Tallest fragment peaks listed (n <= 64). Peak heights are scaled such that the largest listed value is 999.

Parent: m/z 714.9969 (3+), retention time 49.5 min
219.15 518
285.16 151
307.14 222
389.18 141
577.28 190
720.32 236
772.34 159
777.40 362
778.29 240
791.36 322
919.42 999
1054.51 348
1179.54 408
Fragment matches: 307.14 y2 | 720.32 y6 | 791.36 y7 | 919.42 y8 | 1179.54 y10 | 285.16 b3
Peptide: NGLTTQDAYPYQAVDQAC(cam)K - good, 90%
Mods: carbamidomethylation on C18 | Chemical formula: C91H139N25O33S | Precursor error: +0.0 ppm | Backbone bonds with an ion: 6 of 18 | Source protein: cathepsin L (GSPATT00001018001, A0CKI7) | Protein positions: 193-211 | Species: Paramecium tetraurelia | Precursor neutral mass: 2141.969 Da

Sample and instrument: Taxonomy: Paramecium tetraurelia. Proteolysis was carried out with trypsin. Acquired on timsTOF Pro 2.